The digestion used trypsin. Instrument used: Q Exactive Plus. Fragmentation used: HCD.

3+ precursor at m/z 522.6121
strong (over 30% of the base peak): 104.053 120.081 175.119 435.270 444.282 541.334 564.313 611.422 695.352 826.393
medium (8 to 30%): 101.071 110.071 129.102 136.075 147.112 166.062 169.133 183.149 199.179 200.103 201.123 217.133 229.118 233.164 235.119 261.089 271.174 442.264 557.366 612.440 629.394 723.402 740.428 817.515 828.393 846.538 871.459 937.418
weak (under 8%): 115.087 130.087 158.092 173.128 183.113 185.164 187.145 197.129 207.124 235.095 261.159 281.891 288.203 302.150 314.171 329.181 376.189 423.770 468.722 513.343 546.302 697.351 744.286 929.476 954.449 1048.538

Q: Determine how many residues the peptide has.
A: The peptide has 13 residues.

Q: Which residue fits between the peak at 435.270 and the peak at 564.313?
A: Delta = 129.043; match: glutamate (E) (residue mass 129.043).

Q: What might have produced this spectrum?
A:
- KAELVAQMMEFIR (firm)

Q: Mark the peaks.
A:
imm Q: 101.071
imm M: 104.053
imm F: 120.081
y1-NH3: 158.092
y1: 175.119
b2-NH3: 183.113
internal AQ: 200.103
internal FI-CO: 233.164
internal ME: 261.089
internal FI: 261.159
b5²⁺: 271.174
y2: 288.203
internal AEL: 314.171
b3: 329.181
y3: 435.270
b4: 442.264
y7-H2O²⁺: 468.722
b5: 541.334
y4-H2O: 546.302
y4: 564.313
y5: 695.352
b7-NH3: 723.402
b7: 740.428
y6: 826.393
y7-NH3: 937.418
y7: 954.449
Probable second peptide in the scan: LDFLIPLSK [z=2] - y1 147.112, b2 229.118, b3 376.189, y4 444.282, y5 557.366, y7 817.515